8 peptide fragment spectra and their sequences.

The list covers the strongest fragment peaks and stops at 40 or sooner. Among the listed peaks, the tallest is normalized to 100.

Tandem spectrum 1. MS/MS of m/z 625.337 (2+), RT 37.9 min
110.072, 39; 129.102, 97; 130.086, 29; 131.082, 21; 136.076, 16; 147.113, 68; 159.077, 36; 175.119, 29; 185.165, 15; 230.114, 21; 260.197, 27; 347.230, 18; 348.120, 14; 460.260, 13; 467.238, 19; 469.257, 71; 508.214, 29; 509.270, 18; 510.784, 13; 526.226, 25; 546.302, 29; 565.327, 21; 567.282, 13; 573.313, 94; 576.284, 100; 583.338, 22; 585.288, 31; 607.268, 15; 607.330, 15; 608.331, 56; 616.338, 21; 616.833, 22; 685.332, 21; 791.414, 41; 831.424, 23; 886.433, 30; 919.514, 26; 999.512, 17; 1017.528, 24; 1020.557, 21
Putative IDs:
* SAATKEESVSLK, 99%
Marked peaks:
110.072, 39 unknown; 129.102, 97 y1-H2O; 130.086, 29 y1-NH3; 131.082, 21 a2; 136.076, 16 unknown; 147.113, 68 y1; 159.077, 36 b2; 175.119, 29 unknown; 185.165, 15 unknown; 230.114, 21 b3; 260.197, 27 y2; 347.230, 18 y3; 348.120, 14 unknown; 460.260, 13 y8^2; 467.238, 19 unknown; 469.257, 71 unknown; 508.214, 29 unknown; 509.270, 18 unknown; 510.784, 13 y9^2; 526.226, 25 unknown; 546.302, 29 y10^2; 565.327, 21 unknown; 567.282, 13 unknown; 573.313, 94 unknown; 576.284, 100 unknown; 583.338, 22 unknown; 585.288, 31 unknown; 607.268, 15 unknown; 607.330, 15 unknown; 608.331, 56 unknown; 616.338, 21 unknown; 616.833, 22 unknown; 685.332, 21 unknown; 791.414, 41 y7; 831.424, 23 unknown; 886.433, 30 unknown; 919.514, 26 y8; 999.512, 17 unknown; 1017.528, 24 unknown; 1020.557, 21 y9

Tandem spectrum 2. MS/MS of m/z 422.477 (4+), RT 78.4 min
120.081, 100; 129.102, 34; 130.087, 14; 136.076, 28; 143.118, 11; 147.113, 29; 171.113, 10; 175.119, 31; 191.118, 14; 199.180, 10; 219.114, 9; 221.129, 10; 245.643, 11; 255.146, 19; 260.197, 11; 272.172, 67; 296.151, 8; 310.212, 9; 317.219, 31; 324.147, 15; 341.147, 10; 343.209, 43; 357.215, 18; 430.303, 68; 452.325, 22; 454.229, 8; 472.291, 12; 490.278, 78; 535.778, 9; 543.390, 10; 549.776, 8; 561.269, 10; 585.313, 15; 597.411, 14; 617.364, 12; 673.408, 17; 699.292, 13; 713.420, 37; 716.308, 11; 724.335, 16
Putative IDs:
* HWM(+15.99)LDKLTGVFAPR, 90%
Marked peaks:
120.081, 100 immonium F; 129.102, 34 unknown; 130.087, 14 unknown; 136.076, 28 unknown; 143.118, 11 unknown; 147.113, 29 unknown; 171.113, 10 unknown; 175.119, 31 y1; 191.118, 14 int(FA-CO); 199.180, 10 unknown; 219.114, 9 int(FA); 221.129, 10 unknown; 245.643, 11 y4^2; 255.146, 19 y2-NH3; 260.197, 11 unknown; 272.172, 67 y2; 296.151, 8 a2; 310.212, 9 unknown; 317.219, 31 unknown; 324.147, 15 b2; 341.147, 10 b5-H2O^2; 343.209, 43 y3; 357.215, 18 int(LDK); 430.303, 68 unknown; 452.325, 22 unknown; 454.229, 8 unknown; 472.291, 12 unknown; 490.278, 78 y4; 535.778, 9 unknown; 543.390, 10 unknown; 549.776, 8 b9^2; 561.269, 10 unknown; 585.313, 15 unknown; 597.411, 14 unknown; 617.364, 12 unknown; 673.408, 17 unknown; 699.292, 13 b5; 713.420, 37 unknown; 716.308, 11 unknown; 724.335, 16 unknown

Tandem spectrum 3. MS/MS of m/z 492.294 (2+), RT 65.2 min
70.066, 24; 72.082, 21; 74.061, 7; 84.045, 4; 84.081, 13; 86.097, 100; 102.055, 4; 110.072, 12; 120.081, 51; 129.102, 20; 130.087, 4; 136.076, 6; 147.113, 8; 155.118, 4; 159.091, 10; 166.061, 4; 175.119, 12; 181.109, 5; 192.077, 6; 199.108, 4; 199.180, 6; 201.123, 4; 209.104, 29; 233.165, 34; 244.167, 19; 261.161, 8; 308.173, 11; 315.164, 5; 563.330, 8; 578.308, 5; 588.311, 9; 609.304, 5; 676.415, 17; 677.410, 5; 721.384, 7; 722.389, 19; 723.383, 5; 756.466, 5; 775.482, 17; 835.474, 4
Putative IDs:
* AHVLGFLAR, 95%
Marked peaks:
70.066, 24 unknown; 72.082, 21 immonium V; 74.061, 7 unknown; 84.045, 4 unknown; 84.081, 13 unknown; 86.097, 100 immonium L/I; 102.055, 4 unknown; 110.072, 12 immonium H; 120.081, 51 immonium F; 129.102, 20 unknown; 130.087, 4 unknown; 136.076, 6 unknown; 147.113, 8 unknown; 155.118, 4 unknown; 159.091, 10 unknown; 166.061, 4 unknown; 175.119, 12 y1; 181.109, 5 a2; 192.077, 6 unknown; 199.108, 4 unknown; 199.180, 6 unknown; 201.123, 4 unknown; 209.104, 29 b2; 233.165, 34 int(FL-CO); 244.167, 19 unknown; 261.161, 8 int(FL); 308.173, 11 b3; 315.164, 5 unknown; 563.330, 8 y5; 578.308, 5 unknown; 588.311, 9 unknown; 609.304, 5 unknown; 676.415, 17 y6; 677.410, 5 unknown; 721.384, 7 unknown; 722.389, 19 unknown; 723.383, 5 unknown; 756.466, 5 unknown; 775.482, 17 y7; 835.474, 4 unknown

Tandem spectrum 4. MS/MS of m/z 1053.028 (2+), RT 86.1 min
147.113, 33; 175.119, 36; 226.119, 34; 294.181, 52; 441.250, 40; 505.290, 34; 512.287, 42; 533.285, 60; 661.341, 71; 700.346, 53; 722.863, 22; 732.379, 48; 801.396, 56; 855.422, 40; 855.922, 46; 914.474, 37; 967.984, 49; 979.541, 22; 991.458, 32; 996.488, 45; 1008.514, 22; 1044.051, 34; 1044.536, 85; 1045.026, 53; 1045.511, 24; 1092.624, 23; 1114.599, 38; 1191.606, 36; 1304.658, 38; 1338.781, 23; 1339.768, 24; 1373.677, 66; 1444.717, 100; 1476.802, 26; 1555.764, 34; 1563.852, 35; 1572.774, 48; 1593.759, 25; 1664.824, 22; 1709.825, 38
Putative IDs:
* IGPQHQAGSDSLLTGMAFFK, 99%
Marked peaks:
147.113, 33 y1; 175.119, 36 unknown; 226.119, 34 int(PQ); 294.181, 52 y2; 441.250, 40 y3; 505.290, 34 a5; 512.287, 42 y4; 533.285, 60 b5; 661.341, 71 b6; 700.346, 53 y6; 722.863, 22 y14^2; 732.379, 48 b7; 801.396, 56 y7; 855.422, 40 y16^2; 855.922, 46 y16^2 iso1; 914.474, 37 y8; 967.984, 49 y18^2; 979.541, 22 unknown; 991.458, 32 b10; 996.488, 45 y19^2; 1008.514, 22 unknown; 1044.051, 34 unknown; 1044.536, 85 unknown; 1045.026, 53 unknown; 1045.511, 24 unknown; 1092.624, 23 unknown; 1114.599, 38 y10; 1191.606, 36 unknown; 1304.658, 38 b13; 1338.781, 23 unknown; 1339.768, 24 unknown; 1373.677, 66 y13; 1444.717, 100 y14; 1476.802, 26 unknown; 1555.764, 34 unknown; 1563.852, 35 unknown; 1572.774, 48 y15; 1593.759, 25 b16; 1664.824, 22 unknown; 1709.825, 38 y16

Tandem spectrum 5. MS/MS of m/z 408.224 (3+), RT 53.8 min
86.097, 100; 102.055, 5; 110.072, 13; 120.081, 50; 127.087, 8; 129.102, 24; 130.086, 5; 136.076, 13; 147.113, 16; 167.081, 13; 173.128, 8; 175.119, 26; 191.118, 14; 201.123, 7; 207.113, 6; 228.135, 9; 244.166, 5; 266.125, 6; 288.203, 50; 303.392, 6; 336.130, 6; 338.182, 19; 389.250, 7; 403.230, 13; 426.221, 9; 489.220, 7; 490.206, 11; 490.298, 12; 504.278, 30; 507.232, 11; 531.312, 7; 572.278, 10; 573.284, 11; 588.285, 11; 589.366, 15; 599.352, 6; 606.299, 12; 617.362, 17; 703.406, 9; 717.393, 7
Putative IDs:
* QHSPGVLTDLR, 99%
Marked peaks:
86.097, 100 immonium L/I; 102.055, 5 unknown; 110.072, 13 immonium H; 120.081, 50 unknown; 127.087, 8 unknown; 129.102, 24 unknown; 130.086, 5 unknown; 136.076, 13 unknown; 147.113, 16 unknown; 167.081, 13 unknown; 173.128, 8 unknown; 175.119, 26 y1; 191.118, 14 unknown; 201.123, 7 unknown; 207.113, 6 unknown; 228.135, 9 unknown; 244.166, 5 unknown; 266.125, 6 b2; 288.203, 50 y2; 303.392, 6 unknown; 336.130, 6 b3-NH3; 338.182, 19 unknown; 389.250, 7 unknown; 403.230, 13 y3; 426.221, 9 unknown; 489.220, 7 b5-H2O; 490.206, 11 b5-NH3; 490.298, 12 unknown; 504.278, 30 y4; 507.232, 11 b5; 531.312, 7 unknown; 572.278, 10 unknown; 573.284, 11 unknown; 588.285, 11 b6-H2O; 589.366, 15 unknown; 599.352, 6 y5-H2O; 606.299, 12 b6; 617.362, 17 y5; 703.406, 9 unknown; 717.393, 7 unknown

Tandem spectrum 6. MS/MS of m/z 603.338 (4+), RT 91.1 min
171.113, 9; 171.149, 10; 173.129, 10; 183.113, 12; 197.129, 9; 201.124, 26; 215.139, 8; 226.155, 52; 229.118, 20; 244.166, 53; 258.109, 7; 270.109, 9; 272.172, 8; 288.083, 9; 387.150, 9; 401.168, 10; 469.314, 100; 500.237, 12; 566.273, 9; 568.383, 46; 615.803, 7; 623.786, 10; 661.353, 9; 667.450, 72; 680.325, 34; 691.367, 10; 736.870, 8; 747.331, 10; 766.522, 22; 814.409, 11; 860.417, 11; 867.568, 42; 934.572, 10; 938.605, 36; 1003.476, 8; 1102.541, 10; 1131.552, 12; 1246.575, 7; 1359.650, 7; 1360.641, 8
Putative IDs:
* LDGDVLM(+15.99)KDVQEIATVVVPKPK, 99%
Marked peaks:
171.113, 9 unknown; 171.149, 10 unknown; 173.129, 10 unknown; 183.113, 12 unknown; 197.129, 9 int(VP); 201.124, 26 a2; 215.139, 8 unknown; 226.155, 52 y2-H2O; 229.118, 20 b2; 244.166, 53 y2; 258.109, 7 int(QE); 270.109, 9 unknown; 272.172, 8 unknown; 288.083, 9 int(DGD); 387.150, 9 int(DGDV); 401.168, 10 b4; 469.314, 100 y4; 500.237, 12 b5; 566.273, 9 unknown; 568.383, 46 y5; 615.803, 7 b11^2; 623.786, 10 unknown; 661.353, 9 unknown; 667.450, 72 y6; 680.325, 34 b12^2; 691.367, 10 unknown; 736.870, 8 b13^2; 747.331, 10 unknown; 766.522, 22 y7; 814.409, 11 unknown; 860.417, 11 unknown; 867.568, 42 y8; 934.572, 10 unknown; 938.605, 36 y9; 1003.476, 8 b9; 1102.541, 10 b10; 1131.552, 12 unknown; 1246.575, 7 unknown; 1359.650, 7 b12; 1360.641, 8 unknown

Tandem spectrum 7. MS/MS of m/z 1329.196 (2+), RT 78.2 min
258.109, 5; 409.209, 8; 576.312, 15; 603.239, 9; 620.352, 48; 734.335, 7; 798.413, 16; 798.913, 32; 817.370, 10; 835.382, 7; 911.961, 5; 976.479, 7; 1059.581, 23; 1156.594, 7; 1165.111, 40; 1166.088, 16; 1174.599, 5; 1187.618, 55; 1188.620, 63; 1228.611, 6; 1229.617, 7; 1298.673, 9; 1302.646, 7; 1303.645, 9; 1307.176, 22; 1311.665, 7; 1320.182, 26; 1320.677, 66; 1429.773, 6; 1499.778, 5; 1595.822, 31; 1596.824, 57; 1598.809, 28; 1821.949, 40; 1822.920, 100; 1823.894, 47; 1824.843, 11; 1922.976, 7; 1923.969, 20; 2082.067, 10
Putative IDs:
* AKEPTTQITEEVRDQLLEASAATR, 90%
Marked peaks:
258.109, 5 unknown; 409.209, 8 b4-NH3; 576.312, 15 y6; 603.239, 9 unknown; 620.352, 48 unknown; 734.335, 7 unknown; 798.413, 16 unknown; 798.913, 32 unknown; 817.370, 10 unknown; 835.382, 7 unknown; 911.961, 5 b16-NH3^2; 976.479, 7 unknown; 1059.581, 23 y10; 1156.594, 7 y11-H2O; 1165.111, 40 y21^2; 1166.088, 16 unknown; 1174.599, 5 y11; 1187.618, 55 unknown; 1188.620, 63 unknown; 1228.611, 6 b11; 1229.617, 7 y22^2; 1298.673, 9 unknown; 1302.646, 7 unknown; 1303.645, 9 unknown; 1307.176, 22 unknown; 1311.665, 7 unknown; 1320.182, 26 precursor-H2O^2; 1320.677, 66 precursor-NH3^2; 1429.773, 6 y13; 1499.778, 5 unknown; 1595.822, 31 unknown; 1596.824, 57 unknown; 1598.809, 28 b14; 1821.949, 40 b16-H2O; 1822.920, 100 b16-NH3; 1823.894, 47 unknown; 1824.843, 11 unknown; 1922.976, 7 unknown; 1923.969, 20 unknown; 2082.067, 10 b18

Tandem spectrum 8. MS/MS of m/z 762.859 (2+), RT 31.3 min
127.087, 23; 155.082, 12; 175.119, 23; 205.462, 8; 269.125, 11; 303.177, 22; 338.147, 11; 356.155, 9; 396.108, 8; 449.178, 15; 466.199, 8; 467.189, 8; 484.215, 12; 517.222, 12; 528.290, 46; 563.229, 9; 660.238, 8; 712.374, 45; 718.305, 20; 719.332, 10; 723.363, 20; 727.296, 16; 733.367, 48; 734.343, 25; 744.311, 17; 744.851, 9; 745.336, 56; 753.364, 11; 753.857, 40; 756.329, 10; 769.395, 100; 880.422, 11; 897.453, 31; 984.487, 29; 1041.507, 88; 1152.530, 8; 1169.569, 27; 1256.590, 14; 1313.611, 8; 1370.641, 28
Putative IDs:
* GPGGSQGSQGPSPQGAR, 99%
Marked peaks:
127.087, 23 a2; 155.082, 12 b2; 175.119, 23 y1; 205.462, 8 unknown; 269.125, 11 b4; 303.177, 22 y3; 338.147, 11 b5-H2O; 356.155, 9 b5; 396.108, 8 unknown; 449.178, 15 unknown; 466.199, 8 b6-H2O; 467.189, 8 b6-NH3; 484.215, 12 b6; 517.222, 12 unknown; 528.290, 46 y5; 563.229, 9 unknown; 660.238, 8 unknown; 712.374, 45 y7; 718.305, 20 unknown; 719.332, 10 unknown; 723.363, 20 unknown; 727.296, 16 unknown; 733.367, 48 unknown; 734.343, 25 y16^2; 744.311, 17 unknown; 744.851, 9 unknown; 745.336, 56 unknown; 753.364, 11 unknown; 753.857, 40 precursor-H2O^2; 756.329, 10 b9; 769.395, 100 y8; 880.422, 11 y9-NH3; 897.453, 31 y9; 984.487, 29 y10; 1041.507, 88 y11; 1152.530, 8 y12-NH3; 1169.569, 27 y12; 1256.590, 14 y13; 1313.611, 8 y14; 1370.641, 28 y15

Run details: In terms of species, the sample is from Homo sapiens. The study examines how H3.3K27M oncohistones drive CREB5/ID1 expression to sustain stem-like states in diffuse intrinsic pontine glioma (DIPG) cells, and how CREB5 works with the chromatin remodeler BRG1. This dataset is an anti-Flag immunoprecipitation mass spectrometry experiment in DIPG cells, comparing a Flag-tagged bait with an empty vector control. The sample: material: cells; extract: anti-Flag immunoprecipitation. Digest: trypsin. Mass spectrometer Q Exactive HF, fragmentation HCD.